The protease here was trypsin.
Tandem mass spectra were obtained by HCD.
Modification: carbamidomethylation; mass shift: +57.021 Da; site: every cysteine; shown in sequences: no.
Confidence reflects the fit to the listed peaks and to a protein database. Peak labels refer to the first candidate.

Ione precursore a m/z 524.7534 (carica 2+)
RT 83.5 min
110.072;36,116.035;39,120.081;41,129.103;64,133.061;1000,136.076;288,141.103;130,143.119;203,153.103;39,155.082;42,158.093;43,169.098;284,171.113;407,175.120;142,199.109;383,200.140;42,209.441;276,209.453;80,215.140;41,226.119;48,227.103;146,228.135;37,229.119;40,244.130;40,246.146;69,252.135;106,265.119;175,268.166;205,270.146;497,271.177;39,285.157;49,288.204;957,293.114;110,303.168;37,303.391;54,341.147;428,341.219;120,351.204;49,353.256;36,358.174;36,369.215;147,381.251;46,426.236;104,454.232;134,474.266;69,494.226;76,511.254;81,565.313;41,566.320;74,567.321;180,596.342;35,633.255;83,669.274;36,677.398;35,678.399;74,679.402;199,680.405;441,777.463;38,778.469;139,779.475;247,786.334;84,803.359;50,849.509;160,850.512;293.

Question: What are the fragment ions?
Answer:
y1	133.061
PEN internal	341.147
immonium Y	136.076
a2	265.119
PENI internal	454.232
b2	293.114
b7-NH3	786.334
b5	633.255
PENIG internal	511.254
y2	246.146
b7	803.359
y3-H2O	285.157
y2-NH3	229.119
y1-NH3	116.035
y2-H2O	228.135
y3	303.168

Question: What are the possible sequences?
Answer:
#1 YEPENIGIN | 0.99

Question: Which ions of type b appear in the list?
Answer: b2, b5 and b7.

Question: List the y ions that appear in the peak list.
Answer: y1, y2 and y3.

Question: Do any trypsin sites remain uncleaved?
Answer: No.